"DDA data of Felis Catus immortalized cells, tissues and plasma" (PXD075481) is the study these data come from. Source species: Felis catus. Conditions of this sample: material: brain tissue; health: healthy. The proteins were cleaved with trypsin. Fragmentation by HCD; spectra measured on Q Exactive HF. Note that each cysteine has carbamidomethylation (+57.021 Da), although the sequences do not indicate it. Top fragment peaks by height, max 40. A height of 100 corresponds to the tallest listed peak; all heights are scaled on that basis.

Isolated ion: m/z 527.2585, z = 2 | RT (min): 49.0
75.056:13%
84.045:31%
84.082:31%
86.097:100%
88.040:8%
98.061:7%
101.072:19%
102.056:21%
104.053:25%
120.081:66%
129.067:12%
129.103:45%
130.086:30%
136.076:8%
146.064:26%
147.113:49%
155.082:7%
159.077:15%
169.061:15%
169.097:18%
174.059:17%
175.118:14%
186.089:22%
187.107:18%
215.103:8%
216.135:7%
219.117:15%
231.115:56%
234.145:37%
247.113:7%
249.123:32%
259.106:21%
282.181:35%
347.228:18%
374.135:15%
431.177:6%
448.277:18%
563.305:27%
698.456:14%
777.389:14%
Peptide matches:
1. EFDVDTLSK | secure, 99%
Calculated mass: 1052.5026 Da
Error: -0.2 ppm
Taxon: Felis catus
Precursor neutral mass: 1052.502 Da
Order not fixed by the main ion series: E1-V4
Explained peaks:
imm. E-18	84.05
imm. K-17	84.08
imm. L/I	86.10
imm. D	88.04
a1	102.06
imm. F	120.08
y1-18	129.10
y1-17	130.09
y1	147.11
internal-DV-28	187.11
internal-DV	215.10
y2-18	216.14
y2	234.15
a2	249.12
b2-18	259.11
y3	347.23
b3-18	374.14
internal-DVDT	431.18
y4	448.28
y5	563.31